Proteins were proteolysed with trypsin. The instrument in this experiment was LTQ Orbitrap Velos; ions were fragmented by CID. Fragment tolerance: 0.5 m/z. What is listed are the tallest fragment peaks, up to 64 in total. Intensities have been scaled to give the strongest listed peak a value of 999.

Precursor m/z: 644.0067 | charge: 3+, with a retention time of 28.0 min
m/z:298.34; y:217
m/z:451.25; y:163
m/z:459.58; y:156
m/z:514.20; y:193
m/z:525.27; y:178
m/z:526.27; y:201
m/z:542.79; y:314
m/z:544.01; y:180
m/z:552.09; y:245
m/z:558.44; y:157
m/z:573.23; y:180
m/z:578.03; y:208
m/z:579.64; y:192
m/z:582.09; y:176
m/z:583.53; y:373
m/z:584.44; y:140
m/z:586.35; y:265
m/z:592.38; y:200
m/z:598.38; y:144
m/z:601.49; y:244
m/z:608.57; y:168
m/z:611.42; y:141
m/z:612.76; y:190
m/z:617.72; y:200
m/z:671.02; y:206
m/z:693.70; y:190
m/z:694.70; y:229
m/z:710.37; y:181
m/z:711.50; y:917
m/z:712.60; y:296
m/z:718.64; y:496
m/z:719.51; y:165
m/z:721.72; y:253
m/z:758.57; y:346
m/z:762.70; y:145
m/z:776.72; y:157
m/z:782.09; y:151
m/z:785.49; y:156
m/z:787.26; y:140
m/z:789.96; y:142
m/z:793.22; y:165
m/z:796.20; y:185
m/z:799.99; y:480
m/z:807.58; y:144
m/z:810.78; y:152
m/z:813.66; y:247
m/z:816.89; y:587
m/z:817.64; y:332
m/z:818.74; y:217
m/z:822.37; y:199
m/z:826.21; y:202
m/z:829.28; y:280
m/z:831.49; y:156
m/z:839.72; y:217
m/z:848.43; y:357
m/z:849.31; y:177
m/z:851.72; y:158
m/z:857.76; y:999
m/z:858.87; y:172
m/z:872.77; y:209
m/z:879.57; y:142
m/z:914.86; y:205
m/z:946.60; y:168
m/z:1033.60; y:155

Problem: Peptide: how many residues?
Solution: 17 residues.

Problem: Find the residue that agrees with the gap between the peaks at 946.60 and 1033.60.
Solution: Peak-to-peak difference 87.00; matches serine (S), residue mass 87.03.

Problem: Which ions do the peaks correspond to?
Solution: y5 at 583.53, y6 at 711.50, y7 at 810.78, y13²⁺ at 718.64, y14²⁺ at 799.99, y15²⁺ at 857.76, b8 at 946.60, b9 at 1033.60, y5 13C at 584.44, y6 13C at 712.60

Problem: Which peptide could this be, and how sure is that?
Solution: TDDYGR[Label:13C(6)15N(4)]DLSSVQTLLTK[Label:13C(6)15N(2)] - confident

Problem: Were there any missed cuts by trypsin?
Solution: No missed sites.

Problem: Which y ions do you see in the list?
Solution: y5, y6, y7, y13, y14 and y15.

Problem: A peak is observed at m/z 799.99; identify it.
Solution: Ion y14²⁺ is the peak at m/z 799.99: the last 14 residues (YGRDLSSVQTLLTK), charge 2+.